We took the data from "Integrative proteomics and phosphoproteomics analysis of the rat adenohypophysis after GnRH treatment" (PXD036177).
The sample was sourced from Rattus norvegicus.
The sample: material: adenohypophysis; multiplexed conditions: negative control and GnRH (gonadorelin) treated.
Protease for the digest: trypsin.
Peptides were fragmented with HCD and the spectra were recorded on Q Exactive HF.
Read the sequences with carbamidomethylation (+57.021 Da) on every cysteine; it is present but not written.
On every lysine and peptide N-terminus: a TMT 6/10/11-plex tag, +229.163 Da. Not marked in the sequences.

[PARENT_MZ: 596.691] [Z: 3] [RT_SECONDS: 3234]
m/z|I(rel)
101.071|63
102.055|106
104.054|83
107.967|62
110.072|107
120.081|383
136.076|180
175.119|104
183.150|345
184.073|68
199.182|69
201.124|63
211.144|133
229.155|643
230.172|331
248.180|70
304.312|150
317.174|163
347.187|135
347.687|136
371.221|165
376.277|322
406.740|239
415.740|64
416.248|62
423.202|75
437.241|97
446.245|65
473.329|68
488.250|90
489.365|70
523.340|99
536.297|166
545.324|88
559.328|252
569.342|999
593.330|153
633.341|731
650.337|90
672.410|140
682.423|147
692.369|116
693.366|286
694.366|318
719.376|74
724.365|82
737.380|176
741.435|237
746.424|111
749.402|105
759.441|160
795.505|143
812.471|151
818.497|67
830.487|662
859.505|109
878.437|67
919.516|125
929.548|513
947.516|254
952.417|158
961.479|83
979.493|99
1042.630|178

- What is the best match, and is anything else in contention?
  SEILSAVLIPLTM[+15.9949]R
Probability: 0.99

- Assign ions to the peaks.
  102.055 immonium E, 104.054 immonium M, 175.119 y1, 230.172 whole tag, 317.174 y5++, 423.202 y3, 446.245 b2, 559.328 b3, 569.342 y5-CH4SO, 633.341 y5, 672.410 b4, 682.423 y6-CH4SO, 741.435 b5-H2O, 746.424 y6, 759.441 b5, 795.505 y7-CH4SO, 812.471 b6-H2O, 830.487 b6, 859.505 y7, 929.548 b7, 1042.630 b8

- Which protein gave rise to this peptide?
  Alpha-ketoglutarate-dependent dioxygenase FTO (Fto, Q2A121), residues 429 to 442.

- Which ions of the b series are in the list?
  b2, b3, b4, b5, b6, b7 and b8.

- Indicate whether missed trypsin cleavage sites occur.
  It has none.

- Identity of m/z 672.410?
  The peak at m/z 672.410 comes from b4, that is, the first 4 residues (SEIL), charge 1+.